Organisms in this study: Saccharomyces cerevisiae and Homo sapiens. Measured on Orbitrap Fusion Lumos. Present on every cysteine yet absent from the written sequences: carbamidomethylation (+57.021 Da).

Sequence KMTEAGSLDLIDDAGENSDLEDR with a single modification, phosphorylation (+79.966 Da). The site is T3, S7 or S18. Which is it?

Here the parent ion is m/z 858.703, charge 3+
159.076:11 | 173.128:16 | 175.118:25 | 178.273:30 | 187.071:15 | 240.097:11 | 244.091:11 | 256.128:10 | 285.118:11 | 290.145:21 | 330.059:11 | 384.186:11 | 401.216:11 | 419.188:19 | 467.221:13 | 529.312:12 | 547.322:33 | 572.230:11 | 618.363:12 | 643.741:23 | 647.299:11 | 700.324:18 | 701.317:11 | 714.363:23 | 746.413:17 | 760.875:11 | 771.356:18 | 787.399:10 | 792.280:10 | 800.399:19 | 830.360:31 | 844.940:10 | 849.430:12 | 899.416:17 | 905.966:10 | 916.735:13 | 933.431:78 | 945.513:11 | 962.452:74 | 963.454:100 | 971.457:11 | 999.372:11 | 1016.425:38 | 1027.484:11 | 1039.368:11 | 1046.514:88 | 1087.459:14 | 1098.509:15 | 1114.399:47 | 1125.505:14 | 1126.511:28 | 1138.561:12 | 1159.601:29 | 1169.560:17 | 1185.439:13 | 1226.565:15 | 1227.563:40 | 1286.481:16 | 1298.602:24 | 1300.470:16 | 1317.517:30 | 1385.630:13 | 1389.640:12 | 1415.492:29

b9 at 933.431, b10 at 1046.514 and y9 at 1114.399 will fit S18 but will not fit S7. Ion evidence (b9 at 933.431, b10 at 1046.514 and y9 at 1114.399) fits S18, not T3. The peptide is KMTEAGSLDLIDDAGENS[Phospho]DLEDR; the site is S18.

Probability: 99%
Annotation: y1 = 175.118; int(DAG) = 244.091; y2 = 290.145; y3 = 419.188; b9²⁺ = 467.221; y5 = 647.299; b8-H2O = 800.399; y7-H3PO4 = 830.360; b9 = 933.431; y9-H3PO4 = 1016.425; y8-H2O = 1039.368; b10 = 1046.514; y10-H3PO4 = 1087.459; y9 = 1114.399; b11 = 1159.601; y10 = 1185.439; y11 = 1300.470; y12-H3PO4 = 1317.517; b13 = 1389.640; y12 = 1415.492